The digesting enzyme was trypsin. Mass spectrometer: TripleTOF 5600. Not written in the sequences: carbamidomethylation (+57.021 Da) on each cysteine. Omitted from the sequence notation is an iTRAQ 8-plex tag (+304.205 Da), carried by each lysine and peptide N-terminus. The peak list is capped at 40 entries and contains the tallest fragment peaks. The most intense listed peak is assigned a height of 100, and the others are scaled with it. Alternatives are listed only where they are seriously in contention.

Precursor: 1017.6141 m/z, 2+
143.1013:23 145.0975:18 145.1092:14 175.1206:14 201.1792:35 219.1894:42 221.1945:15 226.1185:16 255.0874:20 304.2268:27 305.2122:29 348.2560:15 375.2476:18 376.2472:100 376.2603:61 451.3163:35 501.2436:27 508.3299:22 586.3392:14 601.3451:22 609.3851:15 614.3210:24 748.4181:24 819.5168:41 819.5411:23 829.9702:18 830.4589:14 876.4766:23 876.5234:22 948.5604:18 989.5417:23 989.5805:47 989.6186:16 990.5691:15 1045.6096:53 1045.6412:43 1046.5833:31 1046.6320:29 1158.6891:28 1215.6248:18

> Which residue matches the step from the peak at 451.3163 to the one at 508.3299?
gap=57.0136; residue=glycine (G); residue mass=57.0215

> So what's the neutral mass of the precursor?
Taking the proton mass 1.00728 off the m/z and then multiplying by 2 gives 2033.214 Da.

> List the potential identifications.
1) APQFQLPEPLTGK - near certain

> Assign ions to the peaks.
376.2472 b1, 1045.6096 y7, 989.5805 b6, 819.5168 y5, 451.3163 y1, 305.2122 intact tag, 1158.6891 y8, 501.2436 int(PQFQ), 748.4181 b4, 614.3210 int(PQFQL), 876.4766 b5, 508.3299 y2, 601.3451 b3, 829.9702 y12++, 948.5604 y6, 226.1185 int(PQ), 609.3851 y3, 348.2560 a1

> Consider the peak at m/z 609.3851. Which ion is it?
The annotation at m/z 609.3851 is y3, which stands for the last 3 residues (TGK), charge 1+.

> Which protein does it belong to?
Thioredoxin domain-containing protein (Ahy_A07g033959, A0A445CAX1), residues 69 to 81; the same sequence is also encoded elsewhere (other genes: 1).

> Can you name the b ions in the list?
b1, b3, b4, b5 and b6.

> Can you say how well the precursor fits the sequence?
The error is +18.0 ppm, given a calculated m/z of 1017.5958.